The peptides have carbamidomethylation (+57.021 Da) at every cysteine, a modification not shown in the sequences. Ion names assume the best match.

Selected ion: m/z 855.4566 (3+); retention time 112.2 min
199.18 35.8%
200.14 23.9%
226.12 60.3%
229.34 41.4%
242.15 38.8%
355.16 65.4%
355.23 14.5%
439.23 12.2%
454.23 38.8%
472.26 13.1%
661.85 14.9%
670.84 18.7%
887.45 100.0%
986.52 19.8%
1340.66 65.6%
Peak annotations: y8 at 887.45; y9 at 986.52; y12 at 1340.66; y12++ at 670.84; b2 at 242.15; b3 at 355.23; int PQ at 226.12; int PQE at 355.16; int VPQE at 454.23
ID: LQLVSQQLQSVPQEVPASLDEQK [tentative]

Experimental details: This one is from Caenorhabditis elegans. Conditions of this sample: material: whole animals, neuronal proteins labelled by TurboID; genotype: pkc-1(nj3) loss of function; pan-neuronal TurboID; time: young adult; extract: streptavidin-enriched proteins, total peptides. Digest: trypsin. MS instrument: Q Exactive HF | fragmentation: HCD.